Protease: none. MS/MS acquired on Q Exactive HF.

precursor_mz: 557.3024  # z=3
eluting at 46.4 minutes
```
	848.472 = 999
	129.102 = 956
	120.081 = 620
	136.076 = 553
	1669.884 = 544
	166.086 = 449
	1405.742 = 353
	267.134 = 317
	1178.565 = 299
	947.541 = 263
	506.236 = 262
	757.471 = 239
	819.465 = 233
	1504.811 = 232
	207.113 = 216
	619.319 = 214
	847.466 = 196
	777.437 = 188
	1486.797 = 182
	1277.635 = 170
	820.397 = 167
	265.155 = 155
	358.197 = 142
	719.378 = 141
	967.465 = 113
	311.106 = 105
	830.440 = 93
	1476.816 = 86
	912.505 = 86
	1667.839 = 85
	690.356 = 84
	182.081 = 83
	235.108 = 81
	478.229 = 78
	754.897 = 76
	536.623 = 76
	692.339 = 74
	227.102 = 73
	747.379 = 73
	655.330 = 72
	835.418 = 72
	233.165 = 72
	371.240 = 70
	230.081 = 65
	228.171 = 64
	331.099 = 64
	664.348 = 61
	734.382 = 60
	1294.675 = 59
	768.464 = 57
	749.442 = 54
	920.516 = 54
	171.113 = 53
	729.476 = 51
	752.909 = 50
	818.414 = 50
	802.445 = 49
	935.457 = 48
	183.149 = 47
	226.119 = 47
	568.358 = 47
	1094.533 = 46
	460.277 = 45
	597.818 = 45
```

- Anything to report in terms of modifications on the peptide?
  Negative.

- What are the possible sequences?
  RAYDIAGSTKDVKVF (99%)

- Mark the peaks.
  120.081 is immonium F, 136.076 is immonium Y, 166.086 is y(1), 265.155 is y(2), 506.236 is b(4), 619.319 is b(5), 690.356 is b(6), 747.379 is b(7), 752.909 is b(14)²⁺, 819.465 is y(7)-NH3, 935.457 is b(9), 1405.742 is b(13), 1476.816 is a(14), 1486.797 is b(14)-H2O, 1504.811 is b(14), 1669.884 is p
Apparently also in the isolation window: HIRQELAVF, charge 2, m/z 556.81; its peaks: 664.348 is b(5), 777.437 is b(6), 848.472 is b(7), 947.541 is b(8)